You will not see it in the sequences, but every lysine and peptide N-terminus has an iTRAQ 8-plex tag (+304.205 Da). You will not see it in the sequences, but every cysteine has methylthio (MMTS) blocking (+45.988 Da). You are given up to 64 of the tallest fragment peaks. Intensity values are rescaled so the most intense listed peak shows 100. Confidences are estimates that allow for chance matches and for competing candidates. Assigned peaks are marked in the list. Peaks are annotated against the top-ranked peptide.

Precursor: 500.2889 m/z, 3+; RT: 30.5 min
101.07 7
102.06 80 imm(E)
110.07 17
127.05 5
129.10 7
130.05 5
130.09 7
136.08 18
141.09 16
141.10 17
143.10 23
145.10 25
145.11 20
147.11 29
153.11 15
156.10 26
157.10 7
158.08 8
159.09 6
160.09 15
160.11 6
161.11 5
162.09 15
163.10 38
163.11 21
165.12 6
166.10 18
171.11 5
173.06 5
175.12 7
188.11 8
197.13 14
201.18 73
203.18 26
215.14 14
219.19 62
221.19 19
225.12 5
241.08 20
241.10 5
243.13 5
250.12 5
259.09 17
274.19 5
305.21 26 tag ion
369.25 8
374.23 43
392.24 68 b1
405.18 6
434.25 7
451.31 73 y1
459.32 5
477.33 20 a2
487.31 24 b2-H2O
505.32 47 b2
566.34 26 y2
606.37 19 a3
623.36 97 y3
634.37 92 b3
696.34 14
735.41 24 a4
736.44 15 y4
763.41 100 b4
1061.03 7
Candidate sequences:
* SLEEIGDK	99%
Precursor mass error: -3.4 ppm
Bonds covered: 7 of 7
Neutral mass: 1497.845 Da
Stretches of unproven order: none

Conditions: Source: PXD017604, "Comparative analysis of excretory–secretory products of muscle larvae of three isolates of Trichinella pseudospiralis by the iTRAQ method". Sampled organism(s): Trichinella pseudospiralis. The sample: material: excretory-secretory products of muscle larvae; time: muscle larva stage; isolates mixed: USA, Australia, Russia (2 channels each). Proteins were subjected to digestion with trypsin. Instrument = Q Exactive.